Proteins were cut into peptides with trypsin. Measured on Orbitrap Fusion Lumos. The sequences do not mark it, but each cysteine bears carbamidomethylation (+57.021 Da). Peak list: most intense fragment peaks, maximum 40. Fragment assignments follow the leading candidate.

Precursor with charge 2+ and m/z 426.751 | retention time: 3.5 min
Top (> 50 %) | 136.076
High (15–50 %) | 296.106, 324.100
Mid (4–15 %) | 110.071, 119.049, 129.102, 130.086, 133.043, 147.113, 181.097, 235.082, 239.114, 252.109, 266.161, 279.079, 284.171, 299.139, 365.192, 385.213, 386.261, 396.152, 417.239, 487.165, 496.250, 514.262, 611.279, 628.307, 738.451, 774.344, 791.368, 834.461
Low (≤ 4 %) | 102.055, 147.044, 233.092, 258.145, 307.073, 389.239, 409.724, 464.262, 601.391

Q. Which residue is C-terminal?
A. Lysine, written K.

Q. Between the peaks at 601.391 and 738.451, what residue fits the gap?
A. Gap: 137.060 | Match: histidine (H) | Residue mass: 137.059

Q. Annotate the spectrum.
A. 147.113 -> y1 +K | 389.239 -> y3 +LE | 601.391 -> y5 +LV | 738.451 -> y6 +H | 252.109 -> b2 +NH | 365.192 -> b3 +L | 464.262 -> b4 +V | 129.102 -> y1-H2O | 130.086 -> y1-NH3 | 258.145 -> y2-H2O | 235.082 -> b2-NH3 | 102.055 -> immonium E | 110.071 -> immonium H

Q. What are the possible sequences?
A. NHLVLEK (prob. 99%)